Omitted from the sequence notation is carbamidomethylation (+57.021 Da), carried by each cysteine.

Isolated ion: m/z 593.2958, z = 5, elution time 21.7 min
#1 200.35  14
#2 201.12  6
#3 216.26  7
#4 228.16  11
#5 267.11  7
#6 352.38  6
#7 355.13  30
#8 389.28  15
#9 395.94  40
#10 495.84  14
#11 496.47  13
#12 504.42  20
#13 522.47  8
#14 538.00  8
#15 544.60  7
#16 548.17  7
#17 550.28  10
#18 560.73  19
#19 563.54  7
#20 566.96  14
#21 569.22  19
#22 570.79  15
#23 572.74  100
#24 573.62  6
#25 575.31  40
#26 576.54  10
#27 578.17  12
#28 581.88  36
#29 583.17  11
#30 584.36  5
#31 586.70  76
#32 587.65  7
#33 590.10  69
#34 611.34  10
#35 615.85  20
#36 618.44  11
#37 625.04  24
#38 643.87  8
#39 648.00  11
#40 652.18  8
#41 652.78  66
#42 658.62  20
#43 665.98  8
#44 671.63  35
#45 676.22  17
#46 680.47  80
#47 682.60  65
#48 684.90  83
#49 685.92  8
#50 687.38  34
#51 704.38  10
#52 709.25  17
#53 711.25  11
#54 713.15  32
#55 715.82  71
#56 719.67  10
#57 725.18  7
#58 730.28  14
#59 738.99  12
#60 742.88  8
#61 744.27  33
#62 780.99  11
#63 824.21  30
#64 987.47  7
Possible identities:
#1 NLEHENTILREHLDEEAESKADLTR (confidence 99%)
Theoretical neutral mass: 2961.4428 Da
Matched intensity: 29%
Protein: Myosin-3 (myo-3, P12844)
Location: 1348-1372
Precursor neutral mass: 2961.443 Da
Annotation: 682.60 y12²⁺ | 395.94 y7²⁺ | 575.31 y5 | 581.88 y15³⁺ | 671.63 y17³⁺ | 744.27 b12²⁺ | 625.04 y11²⁺ | 504.42 y4 | 658.62 b16³⁺ | 709.25 y18³⁺ or a6 | 389.28 y3 | 495.84 y9²⁺ | 738.99 y13²⁺ | 228.16 b2 | 780.99 y20³⁺ | 742.88 y19³⁺ | 725.18 b18³⁺ | 987.47 b16²⁺ | 352.38 y6²⁺

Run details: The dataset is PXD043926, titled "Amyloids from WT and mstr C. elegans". In terms of species, the sample is from Caenorhabditis elegans. Sample details: strain: N2; genotype: wild type; material: whole worms; time: young adult; extract: amyloid enrichment (water-recovered, NaCl-precipitated insoluble fraction). Protein cleavage by trypsin. Measured on Orbitrap Fusion Lumos (HCD). Fragments were measured at unit resolution, so match them within 0.5 m/z.